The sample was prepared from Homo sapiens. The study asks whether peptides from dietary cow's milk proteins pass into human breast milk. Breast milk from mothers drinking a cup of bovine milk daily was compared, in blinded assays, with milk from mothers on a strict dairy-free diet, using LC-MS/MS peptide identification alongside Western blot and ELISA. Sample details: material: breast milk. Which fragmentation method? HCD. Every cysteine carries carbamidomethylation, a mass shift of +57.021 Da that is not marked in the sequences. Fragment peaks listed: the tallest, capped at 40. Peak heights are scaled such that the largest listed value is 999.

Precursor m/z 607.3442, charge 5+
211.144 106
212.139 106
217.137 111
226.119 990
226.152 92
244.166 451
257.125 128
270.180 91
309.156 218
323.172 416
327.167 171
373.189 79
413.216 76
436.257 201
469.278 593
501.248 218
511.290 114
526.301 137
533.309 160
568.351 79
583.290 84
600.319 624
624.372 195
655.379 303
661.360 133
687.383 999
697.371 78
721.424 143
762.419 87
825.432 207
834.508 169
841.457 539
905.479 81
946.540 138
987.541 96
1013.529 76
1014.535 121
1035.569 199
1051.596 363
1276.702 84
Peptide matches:
* LMQQVPQPIPQTLALPPQPLWSVPQPK at M+1, probability 90%
Theoretical neutral mass: 3030.6729 Da
Matched intensity: 85%
Bonds covered: 14 of 26
Protein: Beta-casein (CSN2, P05814)
Location: 149-175
Species: Homo sapiens
Observed mass: 3031.685 Da (M+1 peak)
Residues the ladder does not order: L1-Q3, P8-I9, P10-L15, P17-Q18, P19-L20, P24-Q25, P26-K27
Annotation: internal PI 211.144, a2 217.137, internal PQ 226.119, y2 244.166, internal QQ 257.125, internal PQT-18 309.156, internal PQP 323.172, internal PQT 327.167, b3 373.189, internal PQPI 436.257, y4 469.278, b4 501.248, internal PQTLA 511.290, y9^2 526.301, internal PQPIP 533.309, y5 568.351, b5-17 583.290, b5 600.319, internal PQTLAL 624.372, y6 655.379, y12^2 687.383, b6 697.371, b7 825.432, y7 841.457, b9 1035.569, y9 1051.596, y11 1276.702